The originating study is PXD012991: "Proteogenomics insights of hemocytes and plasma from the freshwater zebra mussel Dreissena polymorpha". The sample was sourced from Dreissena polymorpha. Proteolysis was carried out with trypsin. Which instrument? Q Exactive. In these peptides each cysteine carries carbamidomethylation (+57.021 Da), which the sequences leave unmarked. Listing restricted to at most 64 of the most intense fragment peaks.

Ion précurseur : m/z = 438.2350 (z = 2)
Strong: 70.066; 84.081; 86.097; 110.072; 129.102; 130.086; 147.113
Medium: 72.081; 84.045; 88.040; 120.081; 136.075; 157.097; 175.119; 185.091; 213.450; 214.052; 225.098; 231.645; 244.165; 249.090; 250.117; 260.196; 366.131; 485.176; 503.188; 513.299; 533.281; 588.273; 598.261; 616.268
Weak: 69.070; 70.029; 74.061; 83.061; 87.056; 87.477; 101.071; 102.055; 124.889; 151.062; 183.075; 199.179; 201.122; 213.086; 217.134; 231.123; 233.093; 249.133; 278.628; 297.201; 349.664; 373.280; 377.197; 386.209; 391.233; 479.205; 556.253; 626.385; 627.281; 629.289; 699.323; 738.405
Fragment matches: 147.113 [y1], 260.196 [y2], 373.280 [y3], 738.405 [y6], 225.098 [b2], 503.188 [b4], 616.268 [b5], 129.102 [y1-H2O], 130.086 [y1-NH3], 485.176 [b4-H2O], 598.261 [b5-H2O], 588.273 [a5], 366.131 [internal SYD], 84.081 [immonium K-NH3], 86.097 [immonium L/I], 88.040 [immonium D], 110.072 [immonium H], 136.075 [immonium Y]
First choice: HSYDLIK
Estimated confidence: high, 95%
Modified residues: none
Chemical formula: C40H62N10O12
Calculated mass: 874.4549 Da
Error: +0.7 ppm
Share of listed intensity explained: 67%
Protein's organism: Dreissena polymorpha
Stretches of unproven order: Y3-D4